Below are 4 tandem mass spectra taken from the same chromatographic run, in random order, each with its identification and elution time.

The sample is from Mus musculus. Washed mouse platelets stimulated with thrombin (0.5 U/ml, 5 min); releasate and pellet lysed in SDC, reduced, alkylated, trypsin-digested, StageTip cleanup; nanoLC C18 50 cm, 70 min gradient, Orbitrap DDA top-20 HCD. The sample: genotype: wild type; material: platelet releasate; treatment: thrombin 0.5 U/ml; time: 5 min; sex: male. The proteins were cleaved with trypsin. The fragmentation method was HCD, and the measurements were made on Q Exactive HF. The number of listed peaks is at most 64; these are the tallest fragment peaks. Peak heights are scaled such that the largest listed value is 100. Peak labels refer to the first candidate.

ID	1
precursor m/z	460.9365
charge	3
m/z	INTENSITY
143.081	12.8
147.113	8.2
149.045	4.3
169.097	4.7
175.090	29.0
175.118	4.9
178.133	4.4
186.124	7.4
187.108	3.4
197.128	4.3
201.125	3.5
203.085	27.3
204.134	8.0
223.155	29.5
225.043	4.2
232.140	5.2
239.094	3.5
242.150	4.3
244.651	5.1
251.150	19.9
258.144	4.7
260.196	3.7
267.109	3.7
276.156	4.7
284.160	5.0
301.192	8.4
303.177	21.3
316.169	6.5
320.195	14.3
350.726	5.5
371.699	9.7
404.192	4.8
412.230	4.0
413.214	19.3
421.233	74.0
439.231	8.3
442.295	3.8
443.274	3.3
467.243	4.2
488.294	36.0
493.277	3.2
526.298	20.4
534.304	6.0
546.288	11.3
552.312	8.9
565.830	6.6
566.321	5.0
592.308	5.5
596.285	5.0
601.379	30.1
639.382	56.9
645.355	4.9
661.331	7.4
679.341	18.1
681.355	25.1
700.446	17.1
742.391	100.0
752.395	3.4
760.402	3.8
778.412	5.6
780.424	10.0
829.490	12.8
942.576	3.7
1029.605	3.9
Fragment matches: 488.294 (y4) | 601.379 (y5) | 223.155 (a2) | 681.355 (b6) | 303.177 (y3) | 251.150 (b2) | 700.446 (y6) | 829.490 (y7) | 780.424 (b7) | 552.312 (b5) | 301.192 (y5^2) | 439.231 (b4) | 565.830 (y10^2) | 534.304 (b5-H2O) | 350.726 (y6^2) | 232.140 (y2) | 244.651 (y4^2) | 175.118 (y1) | 1029.605 (y9) | 942.576 (y8)
Proposed peptide: HITSLEVIK(+57.02)AGR
Assignment confidence: fairly confident
Retention time: 39.2 min

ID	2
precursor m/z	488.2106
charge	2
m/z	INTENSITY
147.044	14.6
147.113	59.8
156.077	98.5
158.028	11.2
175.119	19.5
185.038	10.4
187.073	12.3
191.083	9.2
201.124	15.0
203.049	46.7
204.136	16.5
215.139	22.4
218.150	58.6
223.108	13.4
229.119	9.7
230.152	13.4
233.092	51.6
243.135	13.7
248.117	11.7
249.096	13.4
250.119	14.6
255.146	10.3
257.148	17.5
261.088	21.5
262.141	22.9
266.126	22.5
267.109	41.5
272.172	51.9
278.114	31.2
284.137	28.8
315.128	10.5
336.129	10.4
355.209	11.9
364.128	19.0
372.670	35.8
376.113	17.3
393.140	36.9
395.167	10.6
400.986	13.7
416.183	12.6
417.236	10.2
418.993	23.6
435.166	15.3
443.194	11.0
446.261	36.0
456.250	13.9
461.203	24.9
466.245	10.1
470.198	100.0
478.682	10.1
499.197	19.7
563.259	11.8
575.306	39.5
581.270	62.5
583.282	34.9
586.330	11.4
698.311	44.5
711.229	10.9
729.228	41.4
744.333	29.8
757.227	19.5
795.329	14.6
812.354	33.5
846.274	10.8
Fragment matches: 470.198 (y4) | 156.077 (y1) | 698.311 (y6) | 267.109 (y2-NH3) | 393.140 (b3) | 583.282 (y5) | 812.354 (y7) | 278.114 (b2) | 284.137 (y2) | 266.126 (y2-H2O) | 261.088 (b2-NH3) | 376.113 (b3-NH3) | 795.329 (y7-NH3) | 250.119 (a2) | 395.167 (y3-H2O) | 315.128 (internal-GEQ)
Proposed peptide: YNDLGEQH
Assignment confidence: confident
Retention time: 23.9 min

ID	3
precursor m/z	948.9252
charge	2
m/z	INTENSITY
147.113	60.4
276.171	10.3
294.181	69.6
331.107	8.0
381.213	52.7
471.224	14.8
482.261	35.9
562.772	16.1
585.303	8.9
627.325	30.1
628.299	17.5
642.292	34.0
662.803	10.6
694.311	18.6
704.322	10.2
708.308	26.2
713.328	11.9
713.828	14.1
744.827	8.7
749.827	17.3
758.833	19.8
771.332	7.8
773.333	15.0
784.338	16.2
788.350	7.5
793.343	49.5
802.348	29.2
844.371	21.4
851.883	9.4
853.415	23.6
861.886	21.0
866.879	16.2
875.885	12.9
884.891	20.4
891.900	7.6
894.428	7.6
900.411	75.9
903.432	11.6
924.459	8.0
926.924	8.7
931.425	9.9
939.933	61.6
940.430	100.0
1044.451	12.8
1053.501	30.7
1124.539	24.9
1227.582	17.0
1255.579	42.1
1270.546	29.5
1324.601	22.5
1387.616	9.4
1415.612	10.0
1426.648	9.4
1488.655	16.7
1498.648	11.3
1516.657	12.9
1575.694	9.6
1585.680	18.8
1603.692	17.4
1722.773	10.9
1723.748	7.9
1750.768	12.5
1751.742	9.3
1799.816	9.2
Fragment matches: 940.430 (prec-NH3^2) | 900.411 (y15^2) | 294.181 (y2) | 939.933 (prec-H2O^2) | 147.113 (y1) | 381.213 (y3) | 793.343 (b14-H2O^2) | 1255.579 (b11) | 482.261 (y4) | 642.292 (y5) | 1053.501 (b9) | 627.325 (b5) | 1270.546 (y11) | 802.348 (b14^2) | 708.308 (b12^2) | 1124.539 (b10) | 853.415 (b7) | 844.371 (y7) | 758.833 (b13^2) | 1585.680 (b14-H2O) | 628.299 (b11^2) | 1603.692 (b14) | 749.827 (b13-H2O^2) | 1227.582 (a11) | 1488.655 (a13) | 866.879 (b15-H2O^2) | 562.772 (b10^2) | 773.333 (y6) | 471.224 (b4) | 713.828 (y12^2) | 875.885 (b15^2) | 1516.657 (b13) | 1044.451 (y9) | 1750.768 (b15) | 1498.648 (b13-H2O) | 1722.773 (a15) | 276.171 (y2-H2O) | 1415.612 (b12) | 1575.694 (a14) | 1387.616 (a12) | 1426.648 (y12) | 851.883 (y14^2) | 1799.816 (y15) | 924.459 (b8) | 891.900 (y15-NH3^2)
Proposed peptide: PPFERPEAEAMC(+57.02)TSFK
Assignment confidence: fairly confident
Retention time: 58.5 min

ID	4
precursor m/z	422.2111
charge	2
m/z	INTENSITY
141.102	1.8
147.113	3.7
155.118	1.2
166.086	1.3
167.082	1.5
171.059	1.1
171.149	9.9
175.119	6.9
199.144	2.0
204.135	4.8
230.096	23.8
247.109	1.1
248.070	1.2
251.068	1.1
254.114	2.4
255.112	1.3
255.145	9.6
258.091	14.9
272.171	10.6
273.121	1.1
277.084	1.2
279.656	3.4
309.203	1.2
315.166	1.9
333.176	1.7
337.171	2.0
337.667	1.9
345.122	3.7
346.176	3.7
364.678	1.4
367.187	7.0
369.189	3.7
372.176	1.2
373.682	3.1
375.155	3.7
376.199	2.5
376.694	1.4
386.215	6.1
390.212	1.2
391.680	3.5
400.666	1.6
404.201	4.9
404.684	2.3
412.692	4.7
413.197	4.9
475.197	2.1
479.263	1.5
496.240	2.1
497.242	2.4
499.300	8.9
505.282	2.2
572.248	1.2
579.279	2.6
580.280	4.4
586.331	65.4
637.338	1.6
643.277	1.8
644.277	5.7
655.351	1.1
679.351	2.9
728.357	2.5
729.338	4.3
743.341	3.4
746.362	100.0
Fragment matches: 746.362 (y6) | 586.331 (y5) | 230.096 (a2) | 258.091 (b2) | 272.171 (y2) | 255.145 (y2-NH3) | 499.300 (y4) | 175.119 (y1) | 386.215 (y3) | 729.338 (y6-NH3) | 345.122 (b3) | 369.189 (y3-NH3) | 373.682 (y6^2) | 728.357 (y6-H2O) | 475.197 (internal-C(+57.02)SLN) | 315.166 (internal-SLN) | 364.678 (y6-H2O^2) | 572.248 (b5) | 248.070 (internal-C(+57.02)S)
Proposed peptide: PC(+57.02)SLNPR
Assignment confidence: confident
Retention time: 24.2 min